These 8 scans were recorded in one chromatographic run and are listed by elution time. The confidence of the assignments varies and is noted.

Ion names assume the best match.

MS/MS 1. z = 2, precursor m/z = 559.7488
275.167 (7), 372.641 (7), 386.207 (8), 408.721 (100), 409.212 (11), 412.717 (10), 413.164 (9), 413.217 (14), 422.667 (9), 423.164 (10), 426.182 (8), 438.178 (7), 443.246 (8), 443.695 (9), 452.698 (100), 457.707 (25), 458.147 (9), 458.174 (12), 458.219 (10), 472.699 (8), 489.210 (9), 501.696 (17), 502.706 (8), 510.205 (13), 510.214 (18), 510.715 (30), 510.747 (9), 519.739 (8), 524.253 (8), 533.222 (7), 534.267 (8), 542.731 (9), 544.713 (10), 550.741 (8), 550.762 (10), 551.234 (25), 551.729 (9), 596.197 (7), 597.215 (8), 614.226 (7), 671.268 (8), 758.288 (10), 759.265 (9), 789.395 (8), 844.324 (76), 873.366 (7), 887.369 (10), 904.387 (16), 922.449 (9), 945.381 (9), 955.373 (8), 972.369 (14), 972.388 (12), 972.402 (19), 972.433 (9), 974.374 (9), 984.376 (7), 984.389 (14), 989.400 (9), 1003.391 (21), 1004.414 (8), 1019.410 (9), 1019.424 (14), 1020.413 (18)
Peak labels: 275.167 (y2); 386.207 (y3-H2O); 422.667 (b6²⁺); 423.164 (b6²⁺ isotope); 443.695 (y6-H2O²⁺); 452.698 (y6²⁺); 501.696 (y7-NH3²⁺); 510.214 (y7²⁺); 550.741 (precursor-H2O²⁺); 551.234 (precursor-NH3²⁺); 597.215 (b4-NH3); 614.226 (b4); 844.324 (b6); 887.369 (y6-NH3); 904.387 (y6); 955.373 (b7-NH3); 972.388 (b7); 1019.424 (y7)
Suggested sequence: VDY(+79.97)RTEQK (secure, 99%)
Formula: C44H72N13O19P; Protein: Pre-mRNA-splicing factor ATP-dependent RNA helicase PRP16 (DHX38, Q92620)

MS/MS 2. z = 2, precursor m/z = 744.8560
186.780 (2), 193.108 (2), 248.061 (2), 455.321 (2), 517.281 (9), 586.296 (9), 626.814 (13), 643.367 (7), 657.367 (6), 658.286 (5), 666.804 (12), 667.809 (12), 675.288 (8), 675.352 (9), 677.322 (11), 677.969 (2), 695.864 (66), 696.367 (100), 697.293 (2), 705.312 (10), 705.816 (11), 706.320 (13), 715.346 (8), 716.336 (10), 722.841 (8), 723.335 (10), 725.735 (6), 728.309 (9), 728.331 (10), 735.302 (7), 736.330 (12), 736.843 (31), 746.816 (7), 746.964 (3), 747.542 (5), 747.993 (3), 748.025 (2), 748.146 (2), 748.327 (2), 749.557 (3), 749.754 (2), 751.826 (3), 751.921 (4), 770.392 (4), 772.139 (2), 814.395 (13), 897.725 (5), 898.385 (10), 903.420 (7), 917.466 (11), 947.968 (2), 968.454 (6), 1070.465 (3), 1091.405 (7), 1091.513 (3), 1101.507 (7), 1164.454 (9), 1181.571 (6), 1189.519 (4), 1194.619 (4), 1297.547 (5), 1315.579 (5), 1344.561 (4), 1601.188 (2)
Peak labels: 586.296 (b5); 658.286 (y10-NH3²⁺); 666.804 (y10²⁺); 675.288 (y4); 695.864 (precursor-H3PO4²⁺); 696.367 (precursor-H3PO4²⁺ isotope); 736.330 (precursor-NH3²⁺); 814.395 (b7); 903.420 (y6); 1297.547 (b10-NH3); 1315.579 (y10-NH3)
Suggested sequence: RTAQEVETY(+79.97)RR (probable, 85%)
Formula: C58H98N21O23P; Protein: Probable ATP-dependent RNA helicase DDX5 (DDX5, P17844)

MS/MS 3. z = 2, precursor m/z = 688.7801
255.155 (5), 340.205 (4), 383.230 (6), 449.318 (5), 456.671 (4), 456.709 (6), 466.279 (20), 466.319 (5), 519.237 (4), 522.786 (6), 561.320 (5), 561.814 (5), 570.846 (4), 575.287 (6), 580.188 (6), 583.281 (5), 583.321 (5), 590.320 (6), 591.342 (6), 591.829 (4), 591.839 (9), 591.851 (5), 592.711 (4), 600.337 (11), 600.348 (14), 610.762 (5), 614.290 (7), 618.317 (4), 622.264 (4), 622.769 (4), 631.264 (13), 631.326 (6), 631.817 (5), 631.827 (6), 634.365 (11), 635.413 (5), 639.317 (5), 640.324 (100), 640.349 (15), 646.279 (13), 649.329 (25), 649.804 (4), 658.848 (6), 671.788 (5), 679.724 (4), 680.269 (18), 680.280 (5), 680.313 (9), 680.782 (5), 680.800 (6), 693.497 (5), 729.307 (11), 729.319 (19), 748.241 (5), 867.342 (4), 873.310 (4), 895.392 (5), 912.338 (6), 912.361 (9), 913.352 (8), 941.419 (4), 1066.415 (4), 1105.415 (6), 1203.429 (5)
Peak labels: 592.711 (b9-H2O²⁺); 614.290 (b5); 622.264 (y9-H2O²⁺); 622.769 (y9-H2O²⁺ isotope); 631.264 (y9²⁺); 680.269 (precursor-NH3²⁺); 729.319 (b6); 873.310 (y6-H2O); 1105.415 (y8)
Suggested sequence: DRDVQDETY(+79.97)R (favoured, 65%) or DRDVQDET(+79.97)YR (outside chance, 20%)
Protein: Pseudouridylate synthase 1 homolog (PUS1, Q9Y606)

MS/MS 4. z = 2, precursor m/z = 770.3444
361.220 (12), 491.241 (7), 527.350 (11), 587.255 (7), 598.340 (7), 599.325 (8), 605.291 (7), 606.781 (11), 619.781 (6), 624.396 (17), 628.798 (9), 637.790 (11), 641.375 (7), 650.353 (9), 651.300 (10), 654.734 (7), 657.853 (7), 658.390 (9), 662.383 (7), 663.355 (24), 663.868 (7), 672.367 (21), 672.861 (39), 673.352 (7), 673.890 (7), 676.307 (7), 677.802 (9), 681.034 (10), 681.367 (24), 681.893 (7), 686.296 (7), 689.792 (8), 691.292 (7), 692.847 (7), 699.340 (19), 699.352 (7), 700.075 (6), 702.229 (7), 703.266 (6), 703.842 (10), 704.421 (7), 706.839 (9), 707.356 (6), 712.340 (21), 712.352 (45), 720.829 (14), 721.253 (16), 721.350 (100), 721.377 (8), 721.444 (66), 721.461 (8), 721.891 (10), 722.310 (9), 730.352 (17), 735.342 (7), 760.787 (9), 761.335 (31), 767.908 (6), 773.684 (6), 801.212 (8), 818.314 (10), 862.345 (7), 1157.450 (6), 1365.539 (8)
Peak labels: 361.220 (y6²⁺); 527.350 (y4); 624.396 (y5); 686.296 (y11²⁺); 704.421 (y6-NH3); 721.253 (b7-H3PO4); 721.350 (precursor-H3PO4²⁺); 721.444 (y6); 761.335 (precursor-H2O²⁺); 801.212 (b7-H2O); 818.314 (b8-H3PO4); 1365.539 (b12)
Suggested sequence: APQTS(+79.97)SS(+79.97)PPPVRR (uncertain, 40%) or APQTSS(+79.97)S(+79.97)PPPVRR (outside chance, 25%) or APQT(+79.97)SSS(+79.97)PPPVRR (outside chance, 20%)
Protein: Serine/arginine repetitive matrix protein 1 (SRRM1, Q8IYB3)

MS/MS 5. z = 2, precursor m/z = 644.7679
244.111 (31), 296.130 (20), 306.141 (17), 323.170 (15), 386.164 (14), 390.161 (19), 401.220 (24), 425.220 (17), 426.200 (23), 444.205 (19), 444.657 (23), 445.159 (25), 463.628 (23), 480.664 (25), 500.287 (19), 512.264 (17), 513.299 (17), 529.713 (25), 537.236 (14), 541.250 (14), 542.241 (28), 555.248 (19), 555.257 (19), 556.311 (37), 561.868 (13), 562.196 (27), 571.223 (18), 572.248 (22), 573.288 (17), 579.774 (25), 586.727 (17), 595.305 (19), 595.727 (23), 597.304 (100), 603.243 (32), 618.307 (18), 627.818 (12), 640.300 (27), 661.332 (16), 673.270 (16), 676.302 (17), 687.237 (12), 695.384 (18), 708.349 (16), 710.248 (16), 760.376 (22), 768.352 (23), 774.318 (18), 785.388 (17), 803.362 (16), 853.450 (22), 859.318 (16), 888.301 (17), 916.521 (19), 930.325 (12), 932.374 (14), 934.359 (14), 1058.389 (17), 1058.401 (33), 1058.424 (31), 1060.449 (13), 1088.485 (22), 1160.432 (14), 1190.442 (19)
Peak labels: 401.220 (b4); 444.205 (y3); 444.657 (y6²⁺); 445.159 (y6²⁺ isotope); 529.713 (y8²⁺); 586.727 (y9-NH3²⁺); 687.237 (y4); 888.301 (y6); 1058.401 (y8)
Suggested sequence: VMGLSNY(+79.97)HC(+57.02)K (probable, 90%)
Formula: C51H82N15O18PS2; Protein: Deubiquitinating protein VCPIP1 (VCPIP1, Q96JH7)

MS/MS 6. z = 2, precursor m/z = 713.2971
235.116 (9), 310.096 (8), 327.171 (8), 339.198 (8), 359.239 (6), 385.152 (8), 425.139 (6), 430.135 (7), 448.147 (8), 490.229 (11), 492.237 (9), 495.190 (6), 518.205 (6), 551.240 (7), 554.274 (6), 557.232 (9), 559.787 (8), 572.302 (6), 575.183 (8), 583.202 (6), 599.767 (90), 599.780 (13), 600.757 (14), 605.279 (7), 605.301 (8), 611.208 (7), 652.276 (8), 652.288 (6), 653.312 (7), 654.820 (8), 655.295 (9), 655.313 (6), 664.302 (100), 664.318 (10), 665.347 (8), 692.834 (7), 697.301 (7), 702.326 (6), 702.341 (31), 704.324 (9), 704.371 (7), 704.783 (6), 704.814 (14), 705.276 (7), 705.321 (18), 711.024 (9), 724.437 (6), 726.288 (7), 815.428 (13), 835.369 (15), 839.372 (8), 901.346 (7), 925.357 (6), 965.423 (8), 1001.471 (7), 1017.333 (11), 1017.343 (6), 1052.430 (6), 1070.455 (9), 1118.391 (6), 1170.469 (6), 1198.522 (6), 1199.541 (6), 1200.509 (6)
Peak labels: 327.171 (b3-H3PO4); 425.139 (b3); 430.135 (int. SVY(+79.97)); 490.229 (b4-H3PO4); 652.276 (y4); 664.302 (precursor-H3PO4²⁺); 704.783 (precursor-NH3²⁺); 1017.333 (b7); 1070.455 (y8-H3PO4)
Suggested sequence: KES(+79.97)YSVY(+79.97)VYK (uncertain, 50%) or KESYS(+79.97)VY(+79.97)VYK (outside chance, 15%) or KES(+79.97)YSVYVY(+79.97)K (outside chance, 10%) or KES(+79.97)YS(+79.97)VYVYK (outside chance, 5%)

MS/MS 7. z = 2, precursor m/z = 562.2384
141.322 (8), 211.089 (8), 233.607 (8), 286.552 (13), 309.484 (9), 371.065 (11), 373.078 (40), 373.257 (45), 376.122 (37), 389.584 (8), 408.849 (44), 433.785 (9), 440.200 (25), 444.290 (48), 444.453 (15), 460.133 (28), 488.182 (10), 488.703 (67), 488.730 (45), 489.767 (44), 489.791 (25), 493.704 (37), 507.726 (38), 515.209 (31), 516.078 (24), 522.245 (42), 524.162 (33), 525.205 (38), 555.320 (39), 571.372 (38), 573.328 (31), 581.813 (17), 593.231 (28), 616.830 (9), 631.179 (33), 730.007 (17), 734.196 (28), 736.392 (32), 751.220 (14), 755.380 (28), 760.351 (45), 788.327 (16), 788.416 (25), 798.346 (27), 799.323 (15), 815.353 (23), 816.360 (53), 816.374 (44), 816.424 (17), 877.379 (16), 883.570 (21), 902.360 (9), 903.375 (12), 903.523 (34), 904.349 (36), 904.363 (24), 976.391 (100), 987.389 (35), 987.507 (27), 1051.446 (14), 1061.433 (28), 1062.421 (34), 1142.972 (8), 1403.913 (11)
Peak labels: 373.257 (y3); 444.290 (y4); 488.703 (y7²⁺); 555.320 (y5-H2O); 573.328 (y5); 751.220 (b5); 798.346 (y6-H2O); 799.323 (y6-NH3); 816.360 (y6); 976.391 (y7)
Suggested sequence: FC(+57.02)Y(+79.97)EAVVR (secure, 99%)
Formula: C47H71N12O16PS; Protein: Tyrosine-protein phosphatase non-receptor type 23 (PTPN23, Q9H3S7)

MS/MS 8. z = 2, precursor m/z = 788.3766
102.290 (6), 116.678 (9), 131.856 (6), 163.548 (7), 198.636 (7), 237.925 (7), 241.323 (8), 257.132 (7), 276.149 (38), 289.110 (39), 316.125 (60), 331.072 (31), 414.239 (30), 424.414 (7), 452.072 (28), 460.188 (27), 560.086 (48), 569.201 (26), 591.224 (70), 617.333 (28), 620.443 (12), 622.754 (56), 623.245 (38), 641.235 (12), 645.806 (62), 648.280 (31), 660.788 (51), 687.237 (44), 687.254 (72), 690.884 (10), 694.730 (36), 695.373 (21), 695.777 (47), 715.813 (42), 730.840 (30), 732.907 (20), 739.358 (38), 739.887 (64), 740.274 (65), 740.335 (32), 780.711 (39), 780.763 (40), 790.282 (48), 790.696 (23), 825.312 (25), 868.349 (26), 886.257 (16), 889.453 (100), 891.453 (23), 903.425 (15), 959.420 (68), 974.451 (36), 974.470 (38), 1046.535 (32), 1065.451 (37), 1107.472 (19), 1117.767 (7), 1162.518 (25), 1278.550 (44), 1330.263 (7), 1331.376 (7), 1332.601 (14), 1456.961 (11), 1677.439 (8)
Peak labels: 414.239 (b4); 617.333 (y5); 645.806 (y11²⁺); 695.373 (b7); 959.420 (b9); 1065.451 (y9); 1162.518 (y10)
Suggested sequence: AVDKPPSPS(+79.97)PIEMK (probable, 85%)
Formula: C66H111N16O24PS; Protein: BCL11 transcription factor A (BCL11A, Q9H165)

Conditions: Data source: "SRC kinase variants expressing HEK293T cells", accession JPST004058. The sample was sourced from Homo sapiens. Sample details: strain: HEK293T; material: cell lysate; extract: TiO2 phosphopeptide enrichment. The peptides result from digestion with trypsin.